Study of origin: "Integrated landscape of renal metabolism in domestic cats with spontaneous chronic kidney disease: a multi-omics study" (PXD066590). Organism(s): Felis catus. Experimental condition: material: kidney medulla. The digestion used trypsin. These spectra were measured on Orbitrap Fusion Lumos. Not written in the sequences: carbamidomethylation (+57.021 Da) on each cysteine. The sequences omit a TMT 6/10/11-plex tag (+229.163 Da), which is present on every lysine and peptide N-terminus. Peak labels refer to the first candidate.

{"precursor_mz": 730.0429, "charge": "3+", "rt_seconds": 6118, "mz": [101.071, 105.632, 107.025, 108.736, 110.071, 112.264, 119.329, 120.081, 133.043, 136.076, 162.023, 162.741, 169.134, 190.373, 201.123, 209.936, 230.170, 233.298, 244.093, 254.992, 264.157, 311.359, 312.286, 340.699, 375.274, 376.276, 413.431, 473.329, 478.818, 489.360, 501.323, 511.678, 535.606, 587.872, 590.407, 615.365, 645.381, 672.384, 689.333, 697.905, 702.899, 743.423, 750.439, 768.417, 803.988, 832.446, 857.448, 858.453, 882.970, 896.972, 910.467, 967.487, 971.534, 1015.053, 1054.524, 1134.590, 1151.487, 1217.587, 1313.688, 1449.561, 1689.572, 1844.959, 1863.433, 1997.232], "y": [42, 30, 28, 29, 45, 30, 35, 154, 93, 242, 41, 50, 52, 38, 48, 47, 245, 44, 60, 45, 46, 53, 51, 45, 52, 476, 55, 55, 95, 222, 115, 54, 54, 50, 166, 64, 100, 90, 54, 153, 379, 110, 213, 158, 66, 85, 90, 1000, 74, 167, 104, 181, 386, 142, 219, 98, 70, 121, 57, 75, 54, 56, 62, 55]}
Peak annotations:
m/z 133.04: immonium C(cam)
m/z 136.08: immonium Y
m/z 201.12: internal-SL
m/z 230.17: whole tag
m/z 244.09: internal-GAD
m/z 376.28: y1
m/z 473.33: a3
m/z 489.36: y2
m/z 501.32: b3
m/z 590.41: y3
m/z 615.37: b4
m/z 672.38: b5
m/z 743.42: b6
m/z 750.44: y4
m/z 858.45: b7
m/z 910.47: y5
m/z 967.49: y6
m/z 971.53: b8
m/z 1054.52: y7
m/z 1134.59: b9
m/z 1217.59: y8
First choice: ASLNGADIYSGCCTLK
Est. probability: 0.99
Chemical formula: C87[13C]8H156N22[15N]2O30S2
Theoretical neutral mass: 2187.1070 Da
Intensity explained: 58%
Bonds covered: 13 of 15
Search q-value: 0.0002
Taxon: Felis catus
Measured neutral mass: 2187.107 Da